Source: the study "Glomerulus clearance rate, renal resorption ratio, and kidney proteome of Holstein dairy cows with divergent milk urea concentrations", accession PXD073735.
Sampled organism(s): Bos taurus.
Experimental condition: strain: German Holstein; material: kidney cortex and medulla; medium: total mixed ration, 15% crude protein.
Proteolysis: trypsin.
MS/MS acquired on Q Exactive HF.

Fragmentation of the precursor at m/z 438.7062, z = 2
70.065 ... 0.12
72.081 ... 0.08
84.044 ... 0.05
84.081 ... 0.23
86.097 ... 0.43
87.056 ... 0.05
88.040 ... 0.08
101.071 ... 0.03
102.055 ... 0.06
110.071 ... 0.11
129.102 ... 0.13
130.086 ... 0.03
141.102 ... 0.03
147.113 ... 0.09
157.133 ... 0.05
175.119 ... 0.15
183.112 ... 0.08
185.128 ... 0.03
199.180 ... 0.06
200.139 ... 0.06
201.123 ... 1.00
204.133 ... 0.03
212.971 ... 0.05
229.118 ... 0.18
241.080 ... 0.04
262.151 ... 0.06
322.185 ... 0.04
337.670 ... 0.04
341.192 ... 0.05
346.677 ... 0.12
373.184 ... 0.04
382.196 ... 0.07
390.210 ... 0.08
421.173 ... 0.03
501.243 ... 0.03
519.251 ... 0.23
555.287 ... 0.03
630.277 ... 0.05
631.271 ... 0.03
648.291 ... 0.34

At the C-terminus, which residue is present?
The residue is arginine (R).

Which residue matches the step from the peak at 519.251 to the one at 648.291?
The observed gap, 129.040, agrees with the residue mass of glutamate (E), 129.043.

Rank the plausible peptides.
DLEEQSR - 98%

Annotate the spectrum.
84.044  immonium E-H2O
86.097  immonium L/I
88.040  a1
101.071  immonium Q
102.055  immonium E
175.119  y1
201.123  a2
229.118  b2
262.151  y2
373.184  y3-NH3
390.210  y3
501.243  y4-H2O
519.251  y4
630.277  y5-H2O
631.271  y5-NH3
648.291  y5